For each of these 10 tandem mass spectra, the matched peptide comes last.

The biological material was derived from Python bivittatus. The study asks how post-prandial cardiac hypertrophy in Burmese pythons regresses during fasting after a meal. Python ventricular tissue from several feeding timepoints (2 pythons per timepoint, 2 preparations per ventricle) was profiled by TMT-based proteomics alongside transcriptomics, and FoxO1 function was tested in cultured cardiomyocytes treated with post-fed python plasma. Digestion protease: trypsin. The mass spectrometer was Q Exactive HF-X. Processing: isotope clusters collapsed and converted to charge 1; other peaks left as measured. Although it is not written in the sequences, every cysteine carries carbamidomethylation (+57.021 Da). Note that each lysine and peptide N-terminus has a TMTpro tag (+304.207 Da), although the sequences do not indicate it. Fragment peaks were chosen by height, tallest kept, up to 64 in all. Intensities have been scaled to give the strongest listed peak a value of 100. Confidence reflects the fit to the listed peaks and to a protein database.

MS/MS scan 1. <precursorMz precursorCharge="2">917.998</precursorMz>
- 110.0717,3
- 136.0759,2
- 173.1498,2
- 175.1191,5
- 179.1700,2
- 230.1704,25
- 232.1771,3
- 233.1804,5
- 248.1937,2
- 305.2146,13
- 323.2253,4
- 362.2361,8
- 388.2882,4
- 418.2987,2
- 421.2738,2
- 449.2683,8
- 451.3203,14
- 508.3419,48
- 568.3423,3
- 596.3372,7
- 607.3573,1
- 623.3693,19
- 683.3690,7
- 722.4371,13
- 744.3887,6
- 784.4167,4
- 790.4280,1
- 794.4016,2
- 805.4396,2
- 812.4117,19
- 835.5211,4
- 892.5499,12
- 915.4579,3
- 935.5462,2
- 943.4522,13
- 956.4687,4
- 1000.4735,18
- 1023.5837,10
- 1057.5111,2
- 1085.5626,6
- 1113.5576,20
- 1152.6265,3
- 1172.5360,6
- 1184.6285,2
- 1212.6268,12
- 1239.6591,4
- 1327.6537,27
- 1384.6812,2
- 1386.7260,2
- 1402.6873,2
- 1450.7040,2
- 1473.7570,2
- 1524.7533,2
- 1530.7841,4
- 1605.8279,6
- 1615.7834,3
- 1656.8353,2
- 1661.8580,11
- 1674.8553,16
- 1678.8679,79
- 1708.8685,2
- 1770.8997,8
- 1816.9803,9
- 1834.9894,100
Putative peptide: GSFSEMGLVDGK [99%]
Modified residues: only the fixed ones | Intensity explained: 64%
Assignments: 305.2146: tag ion, 362.2361: b1, 421.2738: a2, 449.2683: b2, 451.3203: y1, 508.3419: y2, 568.3423: a3, 596.3372: b3, 623.3693: y3, 683.3690: b4, 722.4371: y4, 784.4167: a5, 794.4016: b5-H2O, 812.4117: b5, 835.5211: y5, 892.5499: y6, 915.4579: a6, 943.4522: b6, 1000.4735: b7, 1023.5837: y7, 1085.5626: a8, 1113.5576: b8, 1152.6265: y8, 1184.6285: a9, 1212.6268: b9, 1239.6591: y9, 1327.6537: b10, 1384.6812: b11, 1386.7260: y10, 1473.7570: y11, 1834.9894: precursor

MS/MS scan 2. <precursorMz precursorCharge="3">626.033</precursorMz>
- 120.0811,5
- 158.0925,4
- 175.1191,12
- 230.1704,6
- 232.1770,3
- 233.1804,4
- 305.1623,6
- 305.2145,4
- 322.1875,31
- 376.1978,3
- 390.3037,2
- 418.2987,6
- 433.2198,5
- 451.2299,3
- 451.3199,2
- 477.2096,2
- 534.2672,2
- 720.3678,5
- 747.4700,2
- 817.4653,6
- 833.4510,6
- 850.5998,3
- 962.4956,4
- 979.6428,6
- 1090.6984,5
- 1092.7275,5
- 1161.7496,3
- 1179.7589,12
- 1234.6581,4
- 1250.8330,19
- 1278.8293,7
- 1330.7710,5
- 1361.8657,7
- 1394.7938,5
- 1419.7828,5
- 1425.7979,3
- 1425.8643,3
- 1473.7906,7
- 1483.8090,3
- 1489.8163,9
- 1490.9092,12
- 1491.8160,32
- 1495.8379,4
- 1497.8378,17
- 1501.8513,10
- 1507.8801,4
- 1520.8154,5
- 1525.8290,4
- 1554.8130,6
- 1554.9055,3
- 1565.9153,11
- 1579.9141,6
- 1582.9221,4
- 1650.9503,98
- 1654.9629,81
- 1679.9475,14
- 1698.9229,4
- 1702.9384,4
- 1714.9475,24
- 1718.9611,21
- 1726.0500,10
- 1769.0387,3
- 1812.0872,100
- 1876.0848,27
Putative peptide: LKELSVM[+15.9949]EFR [99%]
Modified residues: oxidation on M7 | Intensity explained: 28%
Assignments: 120.0811: immonium F, 158.0925: y1-NH3, 175.1191: y1, 305.1623: y2-NH3, 305.2145: tag ion, 322.1875: y2, 390.3037: a1, 418.2987: b1, 433.2198: y3-H2O, 451.2299: y3, 534.2672: y4-CH4SO, 720.3678: y6-CH4SO, 833.4510: y7-CH4SO, 850.5998: b2, 962.4956: y8-CH4SO, 979.6428: b3, 1092.7275: b4, 1161.7496: b5-H2O, 1179.7589: b5, 1250.8330: a6, 1278.8293: b6, 1361.8657: b7-CH4SO, 1394.7938: y9-CH4SO, 1425.8643: b7, 1490.9092: b8-CH4SO, 1554.9055: b8, 1876.0848: precursor

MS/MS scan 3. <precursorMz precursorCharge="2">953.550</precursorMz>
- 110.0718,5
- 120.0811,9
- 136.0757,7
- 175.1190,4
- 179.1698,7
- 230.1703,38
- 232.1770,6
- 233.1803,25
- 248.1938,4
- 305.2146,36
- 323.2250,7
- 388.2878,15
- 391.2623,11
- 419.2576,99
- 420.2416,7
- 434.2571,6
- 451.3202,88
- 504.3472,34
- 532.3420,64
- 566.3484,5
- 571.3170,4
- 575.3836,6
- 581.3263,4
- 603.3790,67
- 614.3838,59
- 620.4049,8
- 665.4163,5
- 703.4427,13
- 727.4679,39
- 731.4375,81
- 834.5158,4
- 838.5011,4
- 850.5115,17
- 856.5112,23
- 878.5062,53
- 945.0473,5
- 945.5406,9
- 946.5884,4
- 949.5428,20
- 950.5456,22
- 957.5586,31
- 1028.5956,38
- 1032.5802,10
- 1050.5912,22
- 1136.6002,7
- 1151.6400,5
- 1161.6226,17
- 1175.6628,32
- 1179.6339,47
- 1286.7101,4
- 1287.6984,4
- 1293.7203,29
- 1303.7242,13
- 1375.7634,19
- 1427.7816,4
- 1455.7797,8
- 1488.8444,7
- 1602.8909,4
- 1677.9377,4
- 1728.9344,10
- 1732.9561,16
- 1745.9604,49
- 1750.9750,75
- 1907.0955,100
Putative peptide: NIAQFATELYK [99%]
Modified residues: only the fixed ones | Intensity explained: 66%
Assignments: 120.0811: immonium F, 136.0757: immonium Y, 305.2146: tag ion, 391.2623: a1, 419.2576: b1, 451.3202: y1, 504.3472: a2, 532.3420: b2, 575.3836: a3, 603.3790: b3, 614.3838: y2, 703.4427: a4, 727.4679: y3, 731.4375: b4, 838.5011: y4-H2O, 850.5115: a5, 856.5112: y4, 878.5062: b5, 949.5428: b6, 950.5456: b6 isotope, 957.5586: y5, 1028.5956: y6, 1032.5802: b7-H2O, 1050.5912: b7, 1151.6400: a8, 1161.6226: b8-H2O, 1175.6628: y7, 1179.6339: b8, 1303.7242: y8, 1427.7816: a10, 1455.7797: b10

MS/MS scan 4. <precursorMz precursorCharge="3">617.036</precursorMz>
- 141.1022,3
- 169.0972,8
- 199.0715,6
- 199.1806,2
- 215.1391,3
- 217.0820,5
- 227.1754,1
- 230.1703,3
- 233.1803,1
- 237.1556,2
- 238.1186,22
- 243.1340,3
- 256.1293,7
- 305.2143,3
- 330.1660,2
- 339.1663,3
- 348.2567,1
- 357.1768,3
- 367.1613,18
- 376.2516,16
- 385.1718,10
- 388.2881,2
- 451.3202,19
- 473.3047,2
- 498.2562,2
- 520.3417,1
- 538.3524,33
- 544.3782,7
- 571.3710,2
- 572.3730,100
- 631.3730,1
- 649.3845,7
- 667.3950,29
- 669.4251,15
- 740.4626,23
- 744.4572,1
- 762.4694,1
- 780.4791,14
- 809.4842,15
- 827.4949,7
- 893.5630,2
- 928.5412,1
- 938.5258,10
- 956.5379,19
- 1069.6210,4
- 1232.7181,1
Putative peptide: APVPASELLESK [99%]
Modified residues: only the fixed ones | Intensity explained: 91%
Assignments: 141.1022: internal PA-CO, 169.0972: internal PA, 199.0715: internal SE-H2O, 199.1806: internal LL-CO, 215.1391: internal EL-CO, 217.0820: internal SE, 227.1754: internal LL, 238.1186: internal PAS-H2O, 243.1340: internal EL, 256.1293: internal PAS, 305.2143: tag ion, 330.1660: internal SEL, 348.2567: a1, 376.2516: b1, 385.1718: internal PASE, 451.3202: y1, 473.3047: b2, 498.2562: internal PASEL, 520.3417: y2-H2O, 538.3524: y2, 544.3782: a3, 572.3730: b3, 649.3845: y3-H2O, 667.3950: y3, 669.4251: b4, 740.4626: b5, 762.4694: y4-H2O, 780.4791: y4, 809.4842: b6-H2O, 827.4949: b6, 893.5630: y5, 928.5412: a7, 938.5258: b7-H2O, 956.5379: b7, 1069.6210: b8

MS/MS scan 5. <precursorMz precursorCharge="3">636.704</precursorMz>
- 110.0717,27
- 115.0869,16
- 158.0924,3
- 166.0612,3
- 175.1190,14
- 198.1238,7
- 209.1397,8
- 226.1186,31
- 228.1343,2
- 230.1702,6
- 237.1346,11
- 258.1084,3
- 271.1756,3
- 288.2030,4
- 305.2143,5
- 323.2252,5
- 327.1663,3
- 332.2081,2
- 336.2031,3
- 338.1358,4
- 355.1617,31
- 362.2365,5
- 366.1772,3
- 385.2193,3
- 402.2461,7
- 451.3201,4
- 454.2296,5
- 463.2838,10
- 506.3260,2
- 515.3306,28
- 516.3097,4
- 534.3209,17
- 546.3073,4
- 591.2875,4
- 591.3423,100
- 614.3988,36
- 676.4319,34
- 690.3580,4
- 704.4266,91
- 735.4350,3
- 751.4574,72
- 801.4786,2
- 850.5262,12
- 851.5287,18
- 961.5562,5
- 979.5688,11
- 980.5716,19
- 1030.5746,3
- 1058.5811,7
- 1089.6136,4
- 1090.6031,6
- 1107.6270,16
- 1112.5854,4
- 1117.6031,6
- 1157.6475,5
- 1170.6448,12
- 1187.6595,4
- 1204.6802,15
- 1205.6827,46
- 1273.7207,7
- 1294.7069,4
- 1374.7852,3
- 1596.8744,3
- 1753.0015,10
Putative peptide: GTAGLPQEVHVLNLR [99%]
Modified residues: only the fixed ones | Intensity explained: 79%
Assignments: 110.0717: immonium H, 158.0924: y1-NH3, 175.1190: y1, 198.1238: internal PQ-CO, 209.1397: internal VH-CO, 226.1186: internal PQ, 228.1343: internal LN, 237.1346: internal VH, 258.1084: internal QE, 271.1756: y2-NH3, 288.2030: y2, 305.2143: tag ion, 336.2031: internal VHV, 355.1617: internal PQE, 362.2365: b1, 366.1772: internal EVH, 385.2193: y3-NH3, 402.2461: y3, 454.2296: internal PQEV, 463.2838: b2, 506.3260: a3, 515.3306: y4, 516.3097: b3-H2O, 534.3209: b3, 591.2875: internal PQEVH, 591.3423: b4, 614.3988: y5, 676.4319: a5, 690.3580: internal PQEVHV, 704.4266: b5, 751.4574: y6, 801.4786: b6, 850.5262: y7, 961.5562: y8-H2O, 979.5688: y8, 1058.5811: b8, 1089.6136: y9-H2O, 1090.6031: y9-NH3, 1107.6270: y9, 1157.6475: b9, 1187.6595: y10-NH3, 1204.6802: y10, 1294.7069: b10, 1374.7852: y12

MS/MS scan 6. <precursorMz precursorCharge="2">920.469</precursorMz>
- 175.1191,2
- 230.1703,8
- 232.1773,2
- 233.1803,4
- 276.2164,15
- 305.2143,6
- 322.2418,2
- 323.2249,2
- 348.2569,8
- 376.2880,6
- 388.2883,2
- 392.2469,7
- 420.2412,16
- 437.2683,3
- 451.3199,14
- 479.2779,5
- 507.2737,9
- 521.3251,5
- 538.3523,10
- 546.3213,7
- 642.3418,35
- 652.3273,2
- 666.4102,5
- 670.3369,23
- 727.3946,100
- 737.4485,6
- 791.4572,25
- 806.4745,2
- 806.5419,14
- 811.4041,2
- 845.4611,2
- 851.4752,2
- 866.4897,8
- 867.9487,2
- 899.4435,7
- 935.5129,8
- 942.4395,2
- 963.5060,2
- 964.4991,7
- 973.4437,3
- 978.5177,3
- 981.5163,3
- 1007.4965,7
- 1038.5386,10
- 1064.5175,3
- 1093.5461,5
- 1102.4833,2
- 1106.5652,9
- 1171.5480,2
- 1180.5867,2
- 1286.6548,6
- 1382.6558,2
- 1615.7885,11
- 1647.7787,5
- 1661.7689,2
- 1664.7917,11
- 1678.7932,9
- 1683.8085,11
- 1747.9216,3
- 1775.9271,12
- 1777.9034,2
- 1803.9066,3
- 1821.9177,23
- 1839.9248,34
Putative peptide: TEEYDTQAM[+15.9949]K [90%]
Modified residues: oxidation on M9 | Intensity explained: 12%
Assignments: 305.2143: tag ion, 451.3199: y1, 507.2737: y6++, 942.4395: b5, 1171.5480: b7, 1839.9248: precursor

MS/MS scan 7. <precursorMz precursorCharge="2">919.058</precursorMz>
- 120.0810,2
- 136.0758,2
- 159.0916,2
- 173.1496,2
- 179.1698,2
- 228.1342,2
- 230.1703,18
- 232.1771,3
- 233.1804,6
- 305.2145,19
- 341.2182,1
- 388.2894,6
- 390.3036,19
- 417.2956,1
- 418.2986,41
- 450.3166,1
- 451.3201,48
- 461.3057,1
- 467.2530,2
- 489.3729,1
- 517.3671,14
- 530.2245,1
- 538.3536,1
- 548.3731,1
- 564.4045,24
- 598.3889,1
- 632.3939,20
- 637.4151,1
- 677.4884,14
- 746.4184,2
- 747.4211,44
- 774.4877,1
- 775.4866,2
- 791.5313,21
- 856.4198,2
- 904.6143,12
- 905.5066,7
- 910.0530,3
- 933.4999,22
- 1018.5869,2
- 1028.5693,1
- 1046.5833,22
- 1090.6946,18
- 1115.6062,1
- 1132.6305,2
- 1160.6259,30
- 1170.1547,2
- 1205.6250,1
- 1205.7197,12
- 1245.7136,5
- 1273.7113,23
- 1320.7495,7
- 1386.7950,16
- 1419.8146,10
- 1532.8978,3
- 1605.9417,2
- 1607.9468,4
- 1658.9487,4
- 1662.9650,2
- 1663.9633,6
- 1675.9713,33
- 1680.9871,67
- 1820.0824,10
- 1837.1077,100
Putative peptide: IVDDWLNLLK [99%]
Modified residues: only the fixed ones | Intensity explained: 74%
Assignments: 159.0916: immonium W, 228.1342: internal LN, 305.2145: tag ion, 341.2182: internal LNL, 390.3036: a1, 418.2986: b1, 451.3201: y1, 489.3729: a2, 517.3671: b2, 530.2245: internal DDWL, 564.4045: y2, 632.3939: b3, 677.4884: y3, 747.4211: b4, 791.5313: y4, 904.6143: y5, 905.5066: a5, 910.0530: precursor-H2O++, 933.4999: b5, 1018.5869: a6, 1028.5693: b6-H2O, 1046.5833: b6, 1090.6946: y6, 1132.6305: a7, 1160.6259: b7, 1205.7197: y7, 1245.7136: a8, 1273.7113: b8, 1320.7495: y8, 1386.7950: b9, 1419.8146: y9, 1837.1077: precursor

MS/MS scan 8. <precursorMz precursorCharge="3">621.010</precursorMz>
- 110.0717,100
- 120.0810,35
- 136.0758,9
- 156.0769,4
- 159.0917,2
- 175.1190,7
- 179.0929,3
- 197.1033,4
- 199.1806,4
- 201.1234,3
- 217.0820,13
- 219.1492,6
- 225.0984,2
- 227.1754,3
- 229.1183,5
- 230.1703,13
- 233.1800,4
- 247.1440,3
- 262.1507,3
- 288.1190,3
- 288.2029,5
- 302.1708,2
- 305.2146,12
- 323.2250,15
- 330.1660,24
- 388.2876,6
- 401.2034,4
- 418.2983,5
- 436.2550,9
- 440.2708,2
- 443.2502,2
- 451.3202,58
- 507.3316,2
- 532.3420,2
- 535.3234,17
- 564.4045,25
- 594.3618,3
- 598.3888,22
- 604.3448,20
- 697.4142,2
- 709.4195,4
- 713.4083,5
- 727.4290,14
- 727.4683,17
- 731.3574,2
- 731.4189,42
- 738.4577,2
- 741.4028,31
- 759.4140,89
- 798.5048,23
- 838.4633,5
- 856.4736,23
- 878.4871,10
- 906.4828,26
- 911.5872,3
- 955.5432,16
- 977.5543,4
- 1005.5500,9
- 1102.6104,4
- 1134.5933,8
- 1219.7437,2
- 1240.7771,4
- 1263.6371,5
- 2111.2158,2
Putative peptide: MVSHFVEEFK [99%]
Modified residues: only the fixed ones | Intensity explained: 73%
Assignments: 110.0717: immonium H, 120.0810: immonium F, 197.1033: internal SH-CO, 201.1234: internal VE-CO, 219.1492: internal FV-CO, 225.0984: internal SH, 229.1183: internal VE, 247.1440: internal FV, 305.2146: tag ion, 436.2550: b1, 451.3202: y1, 507.3316: a2, 535.3234: b2, 594.3618: a3, 598.3888: y2, 604.3448: b3-H2O, 709.4195: y3-H2O, 727.4290: y3, 731.4189: a4, 741.4028: b4-H2O, 759.4140: b4, 838.4633: y4-H2O, 856.4736: y4, 878.4871: a5, 906.4828: b5, 955.5432: y5, 977.5543: a6, 1005.5500: b6, 1102.6104: y6, 1134.5933: b7, 1263.6371: b8

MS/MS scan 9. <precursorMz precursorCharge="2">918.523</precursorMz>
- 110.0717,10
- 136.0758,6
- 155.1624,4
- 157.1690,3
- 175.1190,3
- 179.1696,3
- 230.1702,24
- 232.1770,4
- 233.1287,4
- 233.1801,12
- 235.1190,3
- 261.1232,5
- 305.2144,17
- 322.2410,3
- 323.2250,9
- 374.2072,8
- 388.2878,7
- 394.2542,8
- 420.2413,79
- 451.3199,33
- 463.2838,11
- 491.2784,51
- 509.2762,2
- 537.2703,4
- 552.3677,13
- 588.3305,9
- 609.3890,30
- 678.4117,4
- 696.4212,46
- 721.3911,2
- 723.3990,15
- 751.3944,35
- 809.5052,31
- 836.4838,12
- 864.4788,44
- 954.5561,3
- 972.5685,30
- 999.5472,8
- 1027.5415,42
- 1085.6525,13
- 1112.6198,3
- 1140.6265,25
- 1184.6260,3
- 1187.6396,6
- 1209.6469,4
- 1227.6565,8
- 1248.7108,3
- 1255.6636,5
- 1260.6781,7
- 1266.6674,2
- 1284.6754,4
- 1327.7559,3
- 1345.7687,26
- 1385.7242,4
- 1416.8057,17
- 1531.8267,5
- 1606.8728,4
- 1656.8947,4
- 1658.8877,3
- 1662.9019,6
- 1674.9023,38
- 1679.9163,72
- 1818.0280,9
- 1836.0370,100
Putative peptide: DAPYLYLSGTK [99%]
Modified residues: only the fixed ones | Intensity explained: 74%
Assignments: 136.0758: immonium Y, 233.1287: internal PY-CO, 261.1232: internal PY, 305.2144: tag ion, 374.2072: internal PYL, 420.2413: b1, 451.3199: y1, 463.2838: a2, 491.2784: b2, 537.2703: internal PYLY, 552.3677: y2, 588.3305: b3, 609.3890: y3, 678.4117: y4-H2O, 696.4212: y4, 723.3990: a4, 751.3944: b4, 809.5052: y5, 836.4838: a5, 864.4788: b5, 954.5561: y6-H2O, 972.5685: y6, 999.5472: a6, 1027.5415: b6, 1085.6525: y7, 1140.6265: b7, 1209.6469: b8-H2O, 1227.6565: b8, 1248.7108: y8, 1266.6674: b9-H2O, 1284.6754: b9, 1327.7559: y9-H2O, 1345.7687: y9, 1385.7242: b10, 1416.8057: y10, 1836.0370: precursor

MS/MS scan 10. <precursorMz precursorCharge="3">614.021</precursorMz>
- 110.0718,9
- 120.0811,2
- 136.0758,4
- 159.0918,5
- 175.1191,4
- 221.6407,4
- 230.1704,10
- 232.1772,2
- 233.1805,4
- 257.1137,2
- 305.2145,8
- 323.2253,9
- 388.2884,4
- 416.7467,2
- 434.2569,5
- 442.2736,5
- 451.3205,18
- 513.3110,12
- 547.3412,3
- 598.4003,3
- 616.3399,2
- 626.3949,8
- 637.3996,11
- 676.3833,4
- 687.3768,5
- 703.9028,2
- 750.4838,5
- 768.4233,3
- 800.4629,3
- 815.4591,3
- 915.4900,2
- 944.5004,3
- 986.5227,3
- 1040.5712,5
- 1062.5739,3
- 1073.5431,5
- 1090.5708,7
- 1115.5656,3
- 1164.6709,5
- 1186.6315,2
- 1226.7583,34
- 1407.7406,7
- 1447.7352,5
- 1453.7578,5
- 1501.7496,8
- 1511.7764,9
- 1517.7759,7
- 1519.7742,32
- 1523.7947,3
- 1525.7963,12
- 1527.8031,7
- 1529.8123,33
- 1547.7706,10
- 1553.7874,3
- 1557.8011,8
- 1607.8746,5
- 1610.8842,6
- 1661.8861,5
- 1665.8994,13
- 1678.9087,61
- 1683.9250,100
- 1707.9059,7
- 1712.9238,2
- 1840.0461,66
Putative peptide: ELEREELWK [90%]
Modified residues: only the fixed ones | Intensity explained: 24%
Assignments: 159.0918: immonium W, 305.2145: tag ion, 416.7467: b4++, 434.2569: b1, 451.3205: y1, 547.3412: b2, 637.3996: y2, 676.3833: b3, 703.9028: y8++, 750.4838: y3, 815.4591: b4-NH3, 944.5004: b5-NH3, 1062.5739: a6, 1073.5431: b6-NH3, 1090.5708: b6, 1164.6709: y6, 1186.6315: b7-NH3, 1840.0461: precursor